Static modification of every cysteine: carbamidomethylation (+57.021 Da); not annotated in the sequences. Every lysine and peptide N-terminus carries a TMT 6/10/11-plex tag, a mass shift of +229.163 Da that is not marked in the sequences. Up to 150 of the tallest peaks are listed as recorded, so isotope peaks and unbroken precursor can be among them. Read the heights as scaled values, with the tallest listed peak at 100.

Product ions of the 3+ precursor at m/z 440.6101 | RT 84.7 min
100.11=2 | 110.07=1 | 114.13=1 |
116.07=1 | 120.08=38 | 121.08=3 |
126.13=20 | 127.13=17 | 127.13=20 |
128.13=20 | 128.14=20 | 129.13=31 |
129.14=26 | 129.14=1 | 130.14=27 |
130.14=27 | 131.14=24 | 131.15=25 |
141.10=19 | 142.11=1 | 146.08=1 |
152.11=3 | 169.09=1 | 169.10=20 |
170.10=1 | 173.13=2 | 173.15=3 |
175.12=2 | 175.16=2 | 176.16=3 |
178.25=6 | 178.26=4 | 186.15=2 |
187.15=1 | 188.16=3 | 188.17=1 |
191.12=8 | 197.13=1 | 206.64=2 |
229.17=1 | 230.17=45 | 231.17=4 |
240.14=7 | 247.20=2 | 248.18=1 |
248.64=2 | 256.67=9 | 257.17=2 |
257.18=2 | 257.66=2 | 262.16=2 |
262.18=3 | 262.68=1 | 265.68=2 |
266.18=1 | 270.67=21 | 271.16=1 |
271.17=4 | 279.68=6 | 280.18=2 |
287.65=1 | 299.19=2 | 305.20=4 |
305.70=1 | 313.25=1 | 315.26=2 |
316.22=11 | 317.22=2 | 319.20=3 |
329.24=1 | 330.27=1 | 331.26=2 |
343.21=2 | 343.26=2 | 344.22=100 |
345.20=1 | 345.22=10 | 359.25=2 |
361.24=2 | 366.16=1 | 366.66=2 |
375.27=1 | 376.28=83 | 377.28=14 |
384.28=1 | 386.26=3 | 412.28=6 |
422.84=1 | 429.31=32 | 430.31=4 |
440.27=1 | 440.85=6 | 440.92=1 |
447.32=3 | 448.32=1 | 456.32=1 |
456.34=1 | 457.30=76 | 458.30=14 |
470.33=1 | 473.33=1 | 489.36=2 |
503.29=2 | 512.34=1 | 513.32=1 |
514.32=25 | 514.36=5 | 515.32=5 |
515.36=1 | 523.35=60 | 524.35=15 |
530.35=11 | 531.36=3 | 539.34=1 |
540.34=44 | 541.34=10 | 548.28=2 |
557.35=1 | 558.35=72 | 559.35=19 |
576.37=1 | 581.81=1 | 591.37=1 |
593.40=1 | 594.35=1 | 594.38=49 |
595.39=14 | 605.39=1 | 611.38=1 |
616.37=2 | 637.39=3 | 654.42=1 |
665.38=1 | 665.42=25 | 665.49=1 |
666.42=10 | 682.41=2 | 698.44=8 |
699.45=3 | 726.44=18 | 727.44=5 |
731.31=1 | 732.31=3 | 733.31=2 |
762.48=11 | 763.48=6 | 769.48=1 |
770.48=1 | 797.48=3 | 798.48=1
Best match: NLTPAAFK
Posterior probability: 0.99
Elemental formula: C56[13C]8H104N12[15N]2O15
Intensity explained: 83%
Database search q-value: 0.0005
Species: Desulfitobacterium hafniense
Neutral mass: 1318.808 Da
Residues whose order the peaks leave open: none
Fragment matches:
immonium F: 120.08
immonium F isotope: 121.08
reporter: 126.13
reporter: 127.13
reporter: 127.13
reporter: 128.13
reporter: 128.14
reporter: 129.13
reporter: 129.14
reporter: 129.14
reporter: 130.14
reporter: 130.14
reporter: 131.14
reporter: 131.15
internal PA-28: 141.10
internal PA-28 isotope: 142.11
internal PA: 169.10
internal PA isotope: 170.10
tag ion: 230.17
tag ion isotope: 231.17
internal PAA: 240.14
y2(2+): 262.18
y2(2+) isotope: 262.68
a1: 316.22
a1 isotope: 317.22
b1: 344.22
b1 isotope: 345.22
y1-17: 359.25
y1: 376.28
y1 isotope: 377.28
a2: 429.31
a2 isotope: 430.31
b2: 457.30
b2 isotope: 458.30
y2: 523.35
y2 isotope: 524.35
a3: 530.35
a3 isotope: 531.36
b3-18: 540.34
b3-18 isotope: 541.34
b3: 558.35
b3 isotope: 559.35
y3-18: 576.37
y3: 594.38
y3 isotope: 595.39
b4-18: 637.39
y4: 665.42
y4 isotope: 666.42
a5: 698.44
a5 isotope: 699.45
b5: 726.44
b5 isotope: 727.44
y5: 762.48
y5 isotope: 763.48
a6: 769.48
a6 isotope: 770.48
b6: 797.48
b6 isotope: 798.48

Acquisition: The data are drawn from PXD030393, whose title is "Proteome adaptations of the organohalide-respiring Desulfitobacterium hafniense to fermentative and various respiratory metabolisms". The sample was sourced from Desulfitobacterium hafniense DCB-2. Recorded for this sample: strain: DCB-2; material: cells; extract: OFF-Gel peptide fraction; fraction: 12. Proteolysis: trypsin. MS/MS on Orbitrap Fusion Lumos, fragmentation by HCD.